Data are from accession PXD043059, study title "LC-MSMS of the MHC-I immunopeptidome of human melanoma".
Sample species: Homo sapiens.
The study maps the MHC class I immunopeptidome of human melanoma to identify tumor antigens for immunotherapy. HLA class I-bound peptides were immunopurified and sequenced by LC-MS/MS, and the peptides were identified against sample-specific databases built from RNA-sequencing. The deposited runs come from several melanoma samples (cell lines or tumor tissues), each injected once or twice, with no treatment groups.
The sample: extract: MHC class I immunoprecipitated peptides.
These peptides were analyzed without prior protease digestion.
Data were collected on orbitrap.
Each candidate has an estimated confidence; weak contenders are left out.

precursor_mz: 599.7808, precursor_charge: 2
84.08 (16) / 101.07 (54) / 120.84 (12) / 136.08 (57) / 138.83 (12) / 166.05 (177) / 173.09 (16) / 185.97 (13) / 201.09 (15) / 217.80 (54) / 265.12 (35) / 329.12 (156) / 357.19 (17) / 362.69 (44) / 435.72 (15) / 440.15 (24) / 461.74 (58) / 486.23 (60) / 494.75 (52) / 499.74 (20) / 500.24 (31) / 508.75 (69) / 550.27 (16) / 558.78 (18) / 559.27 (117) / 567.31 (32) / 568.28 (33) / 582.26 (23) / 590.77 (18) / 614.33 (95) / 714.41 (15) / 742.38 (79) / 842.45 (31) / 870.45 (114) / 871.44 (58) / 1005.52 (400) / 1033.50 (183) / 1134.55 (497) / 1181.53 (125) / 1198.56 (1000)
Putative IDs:
  AEREKQQYM[Oxidation] [99%]
Monoisotopic mass: 1197.5448 Da | Bonds covered: 7 of 8 | From protein: SWI/SNF-related matrix-associated actin-dependent regulator of chromatin subfamily E member 1-related (HMG20B, Q9P0W2) | Species: Homo sapiens | Neutral mass: 1197.547 Da | Stretches of unproven order: A1-E2
Peak assignments:
84.08 (16) immonium K-NH3 / 101.07 (54) immonium Q / 120.84 (12) ? / 136.08 (57) immonium Y / 138.83 (12) ? / 166.05 (177) y1 / 173.09 (16) a2 / 185.97 (13) ? / 201.09 (15) b2 / 217.80 (54) ? / 265.12 (35) y2-CH4SO / 329.12 (156) y2 / 357.19 (17) b3 / 362.69 (44) b6-H2O++ / 435.72 (15) b7++ / 440.15 (24) y3-NH3 / 461.74 (58) ? / 486.23 (60) b4 / 494.75 (52) ? / 499.74 (20) y7++ / 500.24 (31) ? / 508.75 (69) b8-NH3++ / 550.27 (16) ? / 558.78 (18) ? / 559.27 (117) ? / 567.31 (32) ? / 568.28 (33) ? / 582.26 (23) ? / 590.77 (18) prec-H2O++ / 614.33 (95) b5 / 714.41 (15) ? / 742.38 (79) b6 / 842.45 (31) a7 / 870.45 (114) b7 / 871.44 (58) ? / 1005.52 (400) ? / 1033.50 (183) b8 / 1134.55 (497) ? / 1181.53 (125) ? / 1198.56 (1000) prec